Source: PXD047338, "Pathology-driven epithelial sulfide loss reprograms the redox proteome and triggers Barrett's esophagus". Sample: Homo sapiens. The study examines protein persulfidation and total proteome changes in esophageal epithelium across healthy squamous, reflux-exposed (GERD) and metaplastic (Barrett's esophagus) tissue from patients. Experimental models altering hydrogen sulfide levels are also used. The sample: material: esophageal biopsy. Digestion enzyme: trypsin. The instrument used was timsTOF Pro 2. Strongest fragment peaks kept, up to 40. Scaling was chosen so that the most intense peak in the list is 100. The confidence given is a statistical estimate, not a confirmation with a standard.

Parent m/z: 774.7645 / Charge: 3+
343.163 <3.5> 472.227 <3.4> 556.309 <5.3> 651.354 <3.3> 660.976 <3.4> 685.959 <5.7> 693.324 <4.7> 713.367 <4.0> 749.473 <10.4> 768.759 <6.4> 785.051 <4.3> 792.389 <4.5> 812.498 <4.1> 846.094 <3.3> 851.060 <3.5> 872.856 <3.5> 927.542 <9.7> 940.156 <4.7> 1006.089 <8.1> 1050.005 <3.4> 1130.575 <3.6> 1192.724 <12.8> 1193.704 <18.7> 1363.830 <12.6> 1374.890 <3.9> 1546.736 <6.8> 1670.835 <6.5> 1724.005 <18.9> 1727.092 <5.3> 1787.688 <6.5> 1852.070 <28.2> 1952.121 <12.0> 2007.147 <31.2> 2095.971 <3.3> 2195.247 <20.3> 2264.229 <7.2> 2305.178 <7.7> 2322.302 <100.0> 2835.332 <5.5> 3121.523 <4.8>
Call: GAN(+0.98)AGVQTFLGIPFAKPPLGPLR
Posterior probability: 30%
Observed mass: 2321.272 Da
Labelled peaks: 749.473 (y7); 1192.724 (y11); 1724.005 (y16); 1852.070 (y17); 1130.575 (b12); 768.759 (precursor-H2O^3)